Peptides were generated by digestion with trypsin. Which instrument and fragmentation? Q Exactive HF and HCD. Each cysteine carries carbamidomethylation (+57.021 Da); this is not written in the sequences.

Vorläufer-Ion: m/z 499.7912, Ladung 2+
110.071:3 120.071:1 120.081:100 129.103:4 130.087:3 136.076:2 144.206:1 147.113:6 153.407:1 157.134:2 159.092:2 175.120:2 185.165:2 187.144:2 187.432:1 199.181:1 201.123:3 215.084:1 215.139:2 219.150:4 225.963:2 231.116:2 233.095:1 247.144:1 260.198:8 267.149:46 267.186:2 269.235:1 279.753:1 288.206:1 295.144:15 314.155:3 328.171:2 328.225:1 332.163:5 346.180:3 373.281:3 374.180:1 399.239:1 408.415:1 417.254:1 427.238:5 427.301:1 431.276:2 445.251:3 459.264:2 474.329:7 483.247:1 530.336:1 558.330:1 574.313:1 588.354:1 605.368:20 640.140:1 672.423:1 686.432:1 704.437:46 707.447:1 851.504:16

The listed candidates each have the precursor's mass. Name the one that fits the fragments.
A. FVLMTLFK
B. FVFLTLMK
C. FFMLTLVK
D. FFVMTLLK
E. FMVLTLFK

Answer: D

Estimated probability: 0.99
Marked peaks:
147.113  y1
260.198  y2
373.281  y3
474.329  y4
605.368  y5
704.437  y6
851.504  y7
295.144  b2
129.103  y1-H2O
130.087  y1-NH3
686.432  y6-H2O
417.254  y7-H2O++
267.149  a2
187.144  internal TL-CO
215.084  internal MT-H2O
215.139  internal TL
219.150  internal FV-CO
231.116  internal VM
233.095  internal MT
247.144  internal FV
314.155  internal VMT-H2O
328.171  internal MTL-H2O
328.225  internal TLL
332.163  internal VMT
346.180  internal MTL
445.251  internal VMTL
459.264  internal MTLL
120.081  imm F